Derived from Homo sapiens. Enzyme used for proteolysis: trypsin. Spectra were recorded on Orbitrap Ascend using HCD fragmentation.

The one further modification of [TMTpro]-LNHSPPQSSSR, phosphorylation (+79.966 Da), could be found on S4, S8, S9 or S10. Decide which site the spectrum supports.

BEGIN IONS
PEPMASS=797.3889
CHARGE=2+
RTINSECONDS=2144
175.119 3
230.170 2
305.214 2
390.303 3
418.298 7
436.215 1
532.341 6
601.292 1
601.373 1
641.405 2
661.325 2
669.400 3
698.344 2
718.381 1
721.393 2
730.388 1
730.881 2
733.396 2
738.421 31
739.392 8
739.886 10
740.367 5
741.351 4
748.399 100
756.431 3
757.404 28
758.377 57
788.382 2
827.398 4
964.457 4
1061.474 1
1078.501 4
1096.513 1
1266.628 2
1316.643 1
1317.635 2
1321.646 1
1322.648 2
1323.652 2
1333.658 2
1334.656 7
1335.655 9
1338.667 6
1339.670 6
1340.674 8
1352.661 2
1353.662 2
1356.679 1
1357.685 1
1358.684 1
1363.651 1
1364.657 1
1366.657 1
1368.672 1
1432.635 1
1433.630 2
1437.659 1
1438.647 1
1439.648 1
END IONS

The peptide is [TMTpro]-LNHS[Phospho]PPQSSSR; the site is S4. S4 accounts for y4 at 436.215, y6 at 661.325 and y7 at 758.377, which S8 cannot do. Ion evidence (y4 at 436.215, y6 at 661.325 and y7 at 758.377) fits S4, not S9. Evidence: y4 at 436.215, y6 at 661.325 and y7 at 758.377. Fits S4. Does not fit S10.

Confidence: 99%
What each peak is: 175.119 = y1 | 436.215 = y4 | 661.325 = y6 | 758.377 = y7 | 418.298 = b1 | 532.341 = b2 | 669.400 = b3 | 740.367 = y7-H2O | 741.351 = y7-NH3 | 827.398 = y8-H3PO4 | 964.457 = y9-H3PO4 | 1078.501 = y10-H3PO4 | 738.421 = b4-H3PO4 | 390.303 = a1 | 641.405 = a3 | 748.399 = precursor-H3PO4++ | 788.382 = precursor-H2O++ | 305.214 = cleaved tag